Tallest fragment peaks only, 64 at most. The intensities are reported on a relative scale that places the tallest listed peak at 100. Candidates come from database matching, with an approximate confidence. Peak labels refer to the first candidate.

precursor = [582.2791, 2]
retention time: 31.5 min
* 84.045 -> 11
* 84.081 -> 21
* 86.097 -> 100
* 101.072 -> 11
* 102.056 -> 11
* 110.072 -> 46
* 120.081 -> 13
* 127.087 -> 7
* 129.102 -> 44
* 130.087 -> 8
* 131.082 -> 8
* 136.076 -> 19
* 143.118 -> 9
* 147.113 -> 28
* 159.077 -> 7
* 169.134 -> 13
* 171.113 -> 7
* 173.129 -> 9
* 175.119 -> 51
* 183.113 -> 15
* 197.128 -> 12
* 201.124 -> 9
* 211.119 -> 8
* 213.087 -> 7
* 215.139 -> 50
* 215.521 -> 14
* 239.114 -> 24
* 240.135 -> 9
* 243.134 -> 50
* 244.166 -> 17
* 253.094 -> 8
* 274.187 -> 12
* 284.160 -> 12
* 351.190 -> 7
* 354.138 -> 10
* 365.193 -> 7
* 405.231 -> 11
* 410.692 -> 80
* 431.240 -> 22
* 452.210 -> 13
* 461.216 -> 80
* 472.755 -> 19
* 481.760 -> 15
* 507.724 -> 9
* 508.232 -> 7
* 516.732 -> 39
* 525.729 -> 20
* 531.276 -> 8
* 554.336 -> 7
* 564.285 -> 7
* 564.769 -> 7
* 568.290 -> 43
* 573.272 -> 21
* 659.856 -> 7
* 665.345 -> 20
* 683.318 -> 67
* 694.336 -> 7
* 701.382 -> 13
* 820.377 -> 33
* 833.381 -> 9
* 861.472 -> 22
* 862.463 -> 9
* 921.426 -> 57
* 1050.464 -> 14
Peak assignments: E-H2O immonium at 84.045, L/I immonium at 86.097, E immonium at 102.056, H immonium at 110.072, Y immonium at 136.076, y1 at 175.119, internal-TH-CO at 211.119, a2 at 215.139, internal-TH at 239.114, b2 at 243.134, internal-HD at 253.094, y2 at 274.187, internal-THD at 354.138, y3 at 405.231, y6 2+ at 410.692, y7-H2O 2+ at 452.210, y7 2+ at 461.216, y8-H2O 2+ at 516.732, y4 at 568.290, parent-H2O 2+ at 573.272, y5 at 683.318, y6 at 820.377, y7 at 921.426, y8 at 1050.464
Proposed peptides:
- IETHDYMVR (near certain)
Formula: C50H78N14O16S
Precursor error: -0.4 ppm
Intensity explained: 63%
Protein match: Translation initiation factor IF-3 (Esi_0070_0072, D8LS76)
Location: 212-220
Protein's organism: Ectocarpus siliculosus

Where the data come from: Source organism: Ectocarpus siliculosus. The sample: strain: Ec32; material: histones from isolated nuclei; extract: acid-extracted histones, SDS-PAGE gel band, protease digest. Digestion enzyme: trypsin. Spectra from Q Exactive HF-X, fragmentation method HCD.